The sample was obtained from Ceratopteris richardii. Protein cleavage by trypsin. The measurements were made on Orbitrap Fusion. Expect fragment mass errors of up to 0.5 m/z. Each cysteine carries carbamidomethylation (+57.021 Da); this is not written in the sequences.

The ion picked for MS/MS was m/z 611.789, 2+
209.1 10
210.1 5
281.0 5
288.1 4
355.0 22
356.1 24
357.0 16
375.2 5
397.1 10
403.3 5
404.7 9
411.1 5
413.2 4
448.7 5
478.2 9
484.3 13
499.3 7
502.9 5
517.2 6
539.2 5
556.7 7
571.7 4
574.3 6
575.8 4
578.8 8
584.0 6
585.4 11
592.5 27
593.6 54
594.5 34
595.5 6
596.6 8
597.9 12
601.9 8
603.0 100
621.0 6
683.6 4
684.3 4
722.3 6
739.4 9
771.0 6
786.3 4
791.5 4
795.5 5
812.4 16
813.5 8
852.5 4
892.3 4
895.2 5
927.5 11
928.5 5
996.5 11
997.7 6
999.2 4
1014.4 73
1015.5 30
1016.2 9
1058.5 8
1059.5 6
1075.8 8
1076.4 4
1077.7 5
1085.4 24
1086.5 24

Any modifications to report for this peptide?
No.

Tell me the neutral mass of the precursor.
Neutral mass = 2 × (m/z − 1.00728) = 1221.563 Da.

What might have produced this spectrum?
HASDQSLSSYK (near certain, 99%)

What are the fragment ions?
397.1 y3, 484.3 y4, 684.3 y6, 812.4 y7, 927.5 y8, 1014.4 y9, 1085.4 y10, 209.1 b2, 411.1 b4, 539.2 b5, 739.4 b7, 1076.4 b10, 996.5 y9-H2O, 722.3 b7-NH3, 895.2 b9-H2O, 1058.5 b10-H2O, 603.0 prec-H2O++, 813.5 y7 iso1, 928.5 y8 iso1, 1015.5 y9 iso1

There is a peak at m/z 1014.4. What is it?
The peak at m/z 1014.4 comes from y9, that is, the last 9 residues (SDQSLSSYK), charge 1+.